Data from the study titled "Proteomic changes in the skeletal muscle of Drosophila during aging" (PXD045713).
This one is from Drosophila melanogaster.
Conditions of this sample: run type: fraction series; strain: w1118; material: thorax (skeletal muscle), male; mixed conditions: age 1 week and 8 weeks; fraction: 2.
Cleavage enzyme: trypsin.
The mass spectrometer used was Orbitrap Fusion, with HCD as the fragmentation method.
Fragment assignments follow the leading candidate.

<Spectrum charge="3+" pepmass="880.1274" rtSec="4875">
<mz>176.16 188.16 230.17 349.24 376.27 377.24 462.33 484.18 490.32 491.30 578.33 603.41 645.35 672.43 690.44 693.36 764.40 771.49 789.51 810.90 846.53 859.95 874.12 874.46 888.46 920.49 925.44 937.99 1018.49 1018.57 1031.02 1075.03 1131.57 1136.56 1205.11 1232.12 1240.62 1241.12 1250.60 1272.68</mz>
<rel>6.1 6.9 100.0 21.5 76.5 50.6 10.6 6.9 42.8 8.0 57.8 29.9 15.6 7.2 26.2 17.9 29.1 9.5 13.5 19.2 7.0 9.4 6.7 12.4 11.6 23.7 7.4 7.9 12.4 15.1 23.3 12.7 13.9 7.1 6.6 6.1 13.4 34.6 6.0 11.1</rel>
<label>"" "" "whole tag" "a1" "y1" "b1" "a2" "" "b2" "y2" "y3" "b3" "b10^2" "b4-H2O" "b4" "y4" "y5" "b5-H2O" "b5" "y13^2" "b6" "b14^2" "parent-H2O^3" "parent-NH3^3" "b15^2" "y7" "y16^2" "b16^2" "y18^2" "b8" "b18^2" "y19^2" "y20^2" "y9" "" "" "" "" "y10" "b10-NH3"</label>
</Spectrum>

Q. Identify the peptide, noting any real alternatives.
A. (+229.16)-FLLSVGGDRDVNSEGVADSDK(+229.16)
Posterior probability: 99%